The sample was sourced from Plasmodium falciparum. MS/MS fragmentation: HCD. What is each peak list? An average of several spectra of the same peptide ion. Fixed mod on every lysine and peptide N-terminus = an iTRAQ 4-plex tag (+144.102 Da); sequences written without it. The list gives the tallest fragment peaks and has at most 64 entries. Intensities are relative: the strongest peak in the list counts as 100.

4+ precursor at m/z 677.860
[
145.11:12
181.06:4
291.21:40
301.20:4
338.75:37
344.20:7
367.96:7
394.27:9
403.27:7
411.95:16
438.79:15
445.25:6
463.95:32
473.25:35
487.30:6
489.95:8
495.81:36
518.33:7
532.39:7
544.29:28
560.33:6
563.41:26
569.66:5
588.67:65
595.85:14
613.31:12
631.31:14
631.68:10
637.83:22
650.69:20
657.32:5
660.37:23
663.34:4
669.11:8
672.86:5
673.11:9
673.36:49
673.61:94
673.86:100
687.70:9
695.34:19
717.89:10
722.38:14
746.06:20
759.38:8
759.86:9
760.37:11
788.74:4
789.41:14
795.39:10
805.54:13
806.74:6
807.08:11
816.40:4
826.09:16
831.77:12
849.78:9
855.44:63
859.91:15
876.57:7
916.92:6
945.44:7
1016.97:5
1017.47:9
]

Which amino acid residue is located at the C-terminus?
Lysine (K)

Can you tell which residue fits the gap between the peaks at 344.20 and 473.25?
The residue matching the gap of 129.05 is glutamate (E), residue mass 129.04.

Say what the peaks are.
291.21: y1 +K, 563.41: y2 +K, 338.75: y3++ +L, 805.54: y4 +E, 403.27: y4++, 876.57: y5 +A, 438.79: y5++, 495.81: y6++ +N, 560.33: y7++ +E, 595.85: y8++ +A, 660.37: y9++ +E, 717.89: y10++ +D, 569.66: y11+++ +K, 588.67: y12+++ +G, 631.68: y13+++ +E, 650.69: y14+++ +G, 722.38: y16+++ +SQ, 746.06: y17+++ +A, 831.77: y19+++ +QE, 344.20: b2 +AQ, 473.25: b3 +E, 544.29: b4 +A, 631.31: b5 +S, 759.38: b6 +Q, 816.40: b7 +G, 945.44: b8 +E, 637.83: b10++ +GK, 695.34: b11++ +D, 759.86: b12++ +E, 795.39: b13++ +A, 859.91: b14++ +E, 916.92: b15++ +N, 1016.97: b17++ +AE, 806.74: b19+++ +LK, 394.27: y4-H2O++, 487.30: y6-NH3++, 613.31: b5-H2O, 445.25: a3, 673.36: precursor-H2O++++, 673.61: precursor-NH3++++, 145.11: tag ion, 673.86: precursor-NH3++++ 13C, 760.37: b12++ 13C, 807.08: b19+++ 13C, 1017.47: b17++ 13C

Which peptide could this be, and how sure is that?
AQEASQGEGKDEAENAELKK
Estimated probability: 99%

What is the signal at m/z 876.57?
The annotation at m/z 876.57 is y5, which stands for the last 5 residues (AELKK), charge 1+.

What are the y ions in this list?
y1, y2, y3, y4, y5, y6, y7, y8, y9, y10, y11, y12, y13, y14, y16, y17 and y19.